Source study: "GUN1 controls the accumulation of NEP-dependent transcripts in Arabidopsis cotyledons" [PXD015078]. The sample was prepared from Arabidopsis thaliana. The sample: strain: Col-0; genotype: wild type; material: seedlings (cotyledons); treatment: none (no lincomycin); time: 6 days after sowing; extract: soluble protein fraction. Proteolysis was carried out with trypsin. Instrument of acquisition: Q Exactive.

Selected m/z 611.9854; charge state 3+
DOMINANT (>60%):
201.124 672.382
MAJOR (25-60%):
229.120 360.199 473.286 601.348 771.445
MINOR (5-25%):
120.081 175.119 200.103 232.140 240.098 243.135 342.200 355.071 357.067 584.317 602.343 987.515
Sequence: DLLEQFTSEVAQLQGR
Chance of being right: 0.99
PTMs: none
Calculated mass: 1832.9268 Da
Precursor error: +4.1 ppm
Explained intensity: 91%
Cleavages seen: 10 of 15
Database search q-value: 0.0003
Neutral mass: 1832.934 Da
Stretches of unproven order: D1-L2, E4-T7, S8-E9
Interpreted peaks:
immonium F: 120.081
y1: 175.119
internal AQ: 200.103
a2: 201.124
b2: 229.120
y2: 232.140
internal LE: 243.135
b3: 342.200
y3: 360.199
y4: 473.286
y5-NH3: 584.317
y5: 601.348
y6: 672.382
y7: 771.445
y9: 987.515